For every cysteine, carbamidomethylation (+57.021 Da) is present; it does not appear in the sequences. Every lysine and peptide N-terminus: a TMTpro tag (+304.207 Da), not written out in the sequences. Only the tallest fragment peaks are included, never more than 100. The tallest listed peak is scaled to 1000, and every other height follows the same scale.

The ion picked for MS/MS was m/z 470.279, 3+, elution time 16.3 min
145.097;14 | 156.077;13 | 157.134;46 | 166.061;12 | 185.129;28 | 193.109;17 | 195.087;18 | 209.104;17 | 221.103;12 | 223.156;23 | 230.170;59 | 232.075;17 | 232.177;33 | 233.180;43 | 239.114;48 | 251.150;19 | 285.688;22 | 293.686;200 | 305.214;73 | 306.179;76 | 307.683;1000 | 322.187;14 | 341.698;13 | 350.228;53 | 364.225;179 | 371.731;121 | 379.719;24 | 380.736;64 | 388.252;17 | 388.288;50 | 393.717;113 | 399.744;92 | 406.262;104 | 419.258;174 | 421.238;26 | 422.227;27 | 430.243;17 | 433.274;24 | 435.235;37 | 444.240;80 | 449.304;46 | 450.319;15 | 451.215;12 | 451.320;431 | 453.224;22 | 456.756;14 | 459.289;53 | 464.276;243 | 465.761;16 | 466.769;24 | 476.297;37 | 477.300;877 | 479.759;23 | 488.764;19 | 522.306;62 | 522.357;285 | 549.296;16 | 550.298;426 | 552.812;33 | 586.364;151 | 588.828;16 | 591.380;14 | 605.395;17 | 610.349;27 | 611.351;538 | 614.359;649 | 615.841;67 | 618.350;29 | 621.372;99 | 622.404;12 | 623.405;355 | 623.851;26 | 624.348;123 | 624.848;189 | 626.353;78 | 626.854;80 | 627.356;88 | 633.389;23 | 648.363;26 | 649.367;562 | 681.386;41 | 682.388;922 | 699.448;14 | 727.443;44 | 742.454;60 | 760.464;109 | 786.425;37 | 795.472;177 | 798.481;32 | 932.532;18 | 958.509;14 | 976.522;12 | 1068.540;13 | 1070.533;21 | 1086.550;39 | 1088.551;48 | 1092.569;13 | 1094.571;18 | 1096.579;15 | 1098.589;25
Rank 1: NMVHTAK [0.99]
Formula: C49[13C]14H107N13[15N]4O16S | Calculated mass: 1407.8154 Da | Explained intensity: 32% | Organism: Mus musculus | Precursor neutral mass: 1407.815 Da | Cleavage: one end was not made by the enzyme | Order not fixed by the main ion series: none
Peak assignments: 451.320 y1; 522.357 y2; 623.405 y3; 760.464 y4; 380.736 y4 2+; 419.258 b1; 550.298 b2; 649.367 b3; 786.425 b4; 393.717 b4 2+; 444.240 b5 2+; 958.509 b6; 479.759 b6 2+; 605.395 y3-H2O; 742.454 y4-H2O; 371.731 y4-H2O 2+; 435.235 b5-H2O 2+; 522.306 a2; 621.372 a3; 464.276 precursor-H2O 3+; 305.214 tag ion

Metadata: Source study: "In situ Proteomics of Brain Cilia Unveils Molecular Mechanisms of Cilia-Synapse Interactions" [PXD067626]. Sample from Mus musculus. Streptavidin bead enrichment of biotinylated proteins, on-bead trypsin digestion, TMTpro labelling, pooling, high-pH reversed-phase fractionation (6 or 12 fractions); nanoLC on Accucore C18 with FAIMS on Orbitrap Exploris 480 or Ascend, HCD MS2. Experimental condition: extract: streptavidin-enriched biotinylated proteins; fraction: fraction 8. Proteolytic enzyme: trypsin. Fragmentation by HCD.